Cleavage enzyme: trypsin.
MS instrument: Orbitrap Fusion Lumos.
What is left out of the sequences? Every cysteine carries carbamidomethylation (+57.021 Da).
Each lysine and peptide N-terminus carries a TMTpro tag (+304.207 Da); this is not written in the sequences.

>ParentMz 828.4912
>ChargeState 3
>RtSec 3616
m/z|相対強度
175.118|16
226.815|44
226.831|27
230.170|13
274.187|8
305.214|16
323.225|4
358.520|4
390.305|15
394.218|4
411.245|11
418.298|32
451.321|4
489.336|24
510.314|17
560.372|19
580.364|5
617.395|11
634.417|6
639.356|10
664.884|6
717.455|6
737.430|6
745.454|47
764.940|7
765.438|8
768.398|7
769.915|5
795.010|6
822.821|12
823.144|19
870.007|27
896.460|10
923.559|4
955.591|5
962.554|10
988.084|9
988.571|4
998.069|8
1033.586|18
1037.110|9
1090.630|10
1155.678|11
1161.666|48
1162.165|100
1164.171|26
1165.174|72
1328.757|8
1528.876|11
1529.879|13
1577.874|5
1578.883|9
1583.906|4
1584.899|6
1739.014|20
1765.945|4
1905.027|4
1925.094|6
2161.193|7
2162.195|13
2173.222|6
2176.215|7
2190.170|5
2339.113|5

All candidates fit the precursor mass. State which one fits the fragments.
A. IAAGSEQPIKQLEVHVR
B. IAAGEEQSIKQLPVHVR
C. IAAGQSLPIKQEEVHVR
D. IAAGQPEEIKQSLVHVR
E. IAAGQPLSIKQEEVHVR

Answer: E
For the b and y ions, the match counts are 13 for A, 12 for B, 20 for C, 15 for D and 23 for E.

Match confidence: high
What each peak is: b(5) (745.454); b(1) (418.298); y(12)²⁺ (870.007); b(2) (489.336); y(12) (1739.014); b(3) (560.372); y(16)²⁺ (1033.586); y(4) (510.314); y(1) (175.118); whole tag (305.214); a(1) (390.305); y(10) isotope (1529.879); parent-NH3³⁺ (822.821); y(10) (1528.876); y(3) (411.245); b(4) (617.395); y(7) (896.460); y(5) (639.356); y(14)²⁺ (962.554); b(14)²⁺ (1037.110); y(15)²⁺ (998.069); y(8) (1328.757); y(2) (274.187); y(10)²⁺ isotope (765.438); y(6) (768.398); y(10)²⁺ (764.940); a(5) (717.455); y(8)²⁺ (664.884); b(7) (955.591); y(3)-NH3 (394.218)